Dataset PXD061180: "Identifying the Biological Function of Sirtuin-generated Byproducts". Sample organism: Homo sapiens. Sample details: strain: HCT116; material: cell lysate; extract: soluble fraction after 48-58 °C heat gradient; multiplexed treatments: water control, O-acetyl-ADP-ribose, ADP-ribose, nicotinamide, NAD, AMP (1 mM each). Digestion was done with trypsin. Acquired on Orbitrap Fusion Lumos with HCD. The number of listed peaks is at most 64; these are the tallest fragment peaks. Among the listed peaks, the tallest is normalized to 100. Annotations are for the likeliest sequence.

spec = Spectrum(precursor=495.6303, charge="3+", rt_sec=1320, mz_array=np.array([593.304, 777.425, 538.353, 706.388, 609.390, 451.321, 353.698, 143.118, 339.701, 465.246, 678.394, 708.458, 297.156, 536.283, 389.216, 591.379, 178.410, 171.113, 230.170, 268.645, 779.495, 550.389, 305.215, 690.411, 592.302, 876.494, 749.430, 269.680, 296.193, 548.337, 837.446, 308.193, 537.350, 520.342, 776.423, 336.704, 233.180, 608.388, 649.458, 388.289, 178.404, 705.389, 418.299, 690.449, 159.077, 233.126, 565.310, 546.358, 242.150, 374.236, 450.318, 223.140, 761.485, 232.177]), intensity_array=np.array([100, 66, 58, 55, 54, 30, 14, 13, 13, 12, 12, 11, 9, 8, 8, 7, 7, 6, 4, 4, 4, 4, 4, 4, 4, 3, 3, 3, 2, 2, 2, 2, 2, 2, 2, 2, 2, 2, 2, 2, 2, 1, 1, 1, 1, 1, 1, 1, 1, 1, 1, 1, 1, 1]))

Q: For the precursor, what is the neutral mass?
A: Evaluating 3 × (m/z − 1.00728) gives 1483.869 Da.

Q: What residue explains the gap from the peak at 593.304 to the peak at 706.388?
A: Between the peaks lies a gap of 113.084, matching leucine or isoleucine (L/I), for which the residue mass is 113.084.

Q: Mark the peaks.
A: 451.321 -> y1 +K[+304.2071], 538.353 -> y2 +S, 269.680 -> y2 2+, 609.390 -> y3 +A, 708.458 -> y4 +V, 779.495 -> y5 +A, 465.246 -> b1 +[+304.2071]-C[+57.0215], 536.283 -> b2 +A, 593.304 -> b3 +G, 706.388 -> b4 +I, 777.425 -> b5 +A, 876.494 -> b6 +V, 520.342 -> y2-H2O, 591.379 -> y3-H2O, 296.193 -> y3-H2O 2+, 690.449 -> y4-H2O, 761.485 -> y5-H2O, 565.310 -> a3, 678.394 -> a4, 749.430 -> a5, 143.118 -> int GI-CO, 159.077 -> int AS, 171.113 -> int GI, 242.150 -> int AGI, 305.215 -> intact tag

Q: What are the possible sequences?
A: [+304.2071]-C[+57.0215]AGIAVASK[+304.2071]
Posterior probability: 0.99